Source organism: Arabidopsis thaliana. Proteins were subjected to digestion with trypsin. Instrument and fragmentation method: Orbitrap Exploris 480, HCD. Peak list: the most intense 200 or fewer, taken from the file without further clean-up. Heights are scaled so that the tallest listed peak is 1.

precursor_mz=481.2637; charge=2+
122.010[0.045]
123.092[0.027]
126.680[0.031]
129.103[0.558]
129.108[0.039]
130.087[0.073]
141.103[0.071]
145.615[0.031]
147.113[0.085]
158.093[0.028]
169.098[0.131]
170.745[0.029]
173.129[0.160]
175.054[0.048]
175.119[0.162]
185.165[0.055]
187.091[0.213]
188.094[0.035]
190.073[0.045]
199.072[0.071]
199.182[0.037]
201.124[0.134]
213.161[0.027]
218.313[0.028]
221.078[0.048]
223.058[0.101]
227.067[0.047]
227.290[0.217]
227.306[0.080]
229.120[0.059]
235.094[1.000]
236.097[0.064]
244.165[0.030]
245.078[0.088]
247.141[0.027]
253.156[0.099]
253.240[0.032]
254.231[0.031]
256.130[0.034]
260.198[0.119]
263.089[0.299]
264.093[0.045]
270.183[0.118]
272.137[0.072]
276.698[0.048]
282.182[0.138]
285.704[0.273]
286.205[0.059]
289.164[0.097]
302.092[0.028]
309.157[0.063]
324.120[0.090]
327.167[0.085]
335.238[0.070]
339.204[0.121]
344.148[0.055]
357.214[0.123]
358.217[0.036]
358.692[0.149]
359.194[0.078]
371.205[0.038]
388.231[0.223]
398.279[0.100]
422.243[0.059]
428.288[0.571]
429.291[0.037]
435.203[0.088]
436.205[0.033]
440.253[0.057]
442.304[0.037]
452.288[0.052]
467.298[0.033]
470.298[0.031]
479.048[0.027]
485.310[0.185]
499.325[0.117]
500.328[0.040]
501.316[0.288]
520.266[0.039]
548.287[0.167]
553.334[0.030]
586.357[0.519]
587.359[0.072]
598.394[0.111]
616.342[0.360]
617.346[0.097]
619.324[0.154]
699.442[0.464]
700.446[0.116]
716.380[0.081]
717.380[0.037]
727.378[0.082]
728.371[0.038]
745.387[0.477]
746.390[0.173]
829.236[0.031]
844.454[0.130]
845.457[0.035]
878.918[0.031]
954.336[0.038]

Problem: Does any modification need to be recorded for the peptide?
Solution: Yes, it carries methylthio (MMTS) blocking on C1.

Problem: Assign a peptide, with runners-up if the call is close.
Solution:
  C[+45.9877]LISAPALK: 0.99

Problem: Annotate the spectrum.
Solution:
m/z 235.094: a2
m/z 428.288: y4
m/z 129.103: y1-H2O
m/z 586.357: y6
m/z 699.442: y7
m/z 263.089: b2
m/z 282.182: int. PAL
m/z 260.198: y2
m/z 499.325: y5
m/z 700.446: y7 M+1
m/z 245.078: b2-H2O
m/z 147.113: y1
m/z 327.167: int. SAPA
m/z 130.087: y1-NH3
m/z 587.359: y6 M+1
m/z 236.097: a2 M+1
m/z 122.010: a1
m/z 264.093: b2 M+1
m/z 500.328: y5 M+1
m/z 429.291: y4 M+1
m/z 256.130: int. SAP

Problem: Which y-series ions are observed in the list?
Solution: y1, y2, y4, y5, y6 and y7.

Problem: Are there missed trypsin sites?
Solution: The peptide contains none.

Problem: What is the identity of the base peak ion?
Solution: m/z 235.094: a2, the first 2 residues (CL), charge 1+, minus CO.